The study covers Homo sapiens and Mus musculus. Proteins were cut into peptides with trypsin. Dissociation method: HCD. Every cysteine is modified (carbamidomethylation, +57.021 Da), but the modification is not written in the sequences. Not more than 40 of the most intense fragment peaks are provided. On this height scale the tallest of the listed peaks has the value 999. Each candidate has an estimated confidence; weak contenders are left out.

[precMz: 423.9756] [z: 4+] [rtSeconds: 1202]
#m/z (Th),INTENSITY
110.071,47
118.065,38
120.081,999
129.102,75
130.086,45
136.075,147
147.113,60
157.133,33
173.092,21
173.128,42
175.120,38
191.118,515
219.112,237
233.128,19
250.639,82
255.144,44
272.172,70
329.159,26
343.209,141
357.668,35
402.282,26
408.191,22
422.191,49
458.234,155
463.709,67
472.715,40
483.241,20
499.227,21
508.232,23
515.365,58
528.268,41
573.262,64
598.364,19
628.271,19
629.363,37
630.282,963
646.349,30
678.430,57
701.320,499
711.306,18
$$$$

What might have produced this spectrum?
#1 FRSHEGETAYIRVK | 99%

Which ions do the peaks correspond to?
immonium F 120.081; immonium Y 136.075; y1-H2O 129.102; b8-H2O++ 463.709; y1 147.113; y4 515.365; y5 678.430; b7++ 422.191; immonium H 110.071; y1-NH3 130.086; b4 528.268; b8++ 472.715; b6++ 357.668; y3 402.282; b5++ 329.159; b9++ 508.232; b9-H2O++ 499.227; b12+++ 483.241

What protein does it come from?
Serine/arginine-rich splicing factor 1 (SRSF1, Q07955, Homo sapiens), residues 180 to 193 (other genes whose proteins hold it: 1).

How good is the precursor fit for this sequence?
Theoretical m/z 423.9759; mass error -0.6 ppm.

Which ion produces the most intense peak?
The annotation at m/z 120.081 is immonium F, which stands for the immonium ion of phenylalanine.